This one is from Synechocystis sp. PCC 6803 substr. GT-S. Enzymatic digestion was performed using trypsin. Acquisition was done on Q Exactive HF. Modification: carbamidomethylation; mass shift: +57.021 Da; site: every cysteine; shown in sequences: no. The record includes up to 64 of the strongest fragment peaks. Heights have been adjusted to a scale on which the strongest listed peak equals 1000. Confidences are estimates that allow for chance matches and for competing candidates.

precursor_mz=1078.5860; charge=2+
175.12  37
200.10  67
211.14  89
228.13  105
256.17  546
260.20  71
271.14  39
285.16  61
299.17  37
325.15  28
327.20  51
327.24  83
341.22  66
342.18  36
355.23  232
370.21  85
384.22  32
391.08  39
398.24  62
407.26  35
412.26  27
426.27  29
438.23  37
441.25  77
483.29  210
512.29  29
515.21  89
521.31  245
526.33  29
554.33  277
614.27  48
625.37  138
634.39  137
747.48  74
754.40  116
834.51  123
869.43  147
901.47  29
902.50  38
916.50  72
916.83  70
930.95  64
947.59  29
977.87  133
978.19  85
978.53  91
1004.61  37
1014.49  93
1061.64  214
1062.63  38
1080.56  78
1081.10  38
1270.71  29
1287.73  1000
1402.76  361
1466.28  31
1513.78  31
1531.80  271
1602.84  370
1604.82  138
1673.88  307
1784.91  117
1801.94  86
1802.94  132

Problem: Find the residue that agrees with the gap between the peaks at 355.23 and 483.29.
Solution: The two peaks differ by 128.06; this matches glutamine (Q), residue mass 128.06.

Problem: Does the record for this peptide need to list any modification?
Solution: No modification to report.

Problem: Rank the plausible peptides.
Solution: AAIVQAAEDPEGGLSLINFIK
Conf.: almost certain, 99%

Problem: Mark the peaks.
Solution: y2 +IK (260.20); y3 +F (407.26); y4 +N (521.31); y5 +I (634.39); y6 +L (747.48); y7 +S (834.51); y8 +L (947.59); y9 +G (1004.61); y10 +G (1061.64); y12 +PE (1287.73); y13 +D (1402.76); y14 +E (1531.80); y15 +A (1602.84); y16 +A (1673.88); y17 +Q (1801.94); y17++ (901.47); b3 +AAI (256.17); b4 +V (355.23); b5 +Q (483.29); b6 +A (554.33); b7 +A (625.37); b8 +E (754.40); b9 +D (869.43); y12-NH3 (1270.71); y14-H2O (1513.78); y17-NH3 (1784.91); a4 (327.24); internal QA (200.10); internal VQ (228.13); internal QAA (271.14); internal VQA (299.17); internal IVQ (341.22); internal VQAA (370.21); internal AIVQ (412.26); y17 13C (1802.94)

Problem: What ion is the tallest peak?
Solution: The ion at m/z 1287.73 is y12, corresponding to the last 12 residues (PEGGLSLINFIK), charge 1+.

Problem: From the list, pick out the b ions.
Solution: b3, b4, b5, b6, b7, b8 and b9.

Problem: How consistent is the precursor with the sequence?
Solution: m/z (calc) = 1078.5835; error = +2.3 ppm.

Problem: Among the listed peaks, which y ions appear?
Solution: y2, y3, y4, y5, y6, y7, y8, y9, y10, y12, y13, y14, y15, y16 and y17.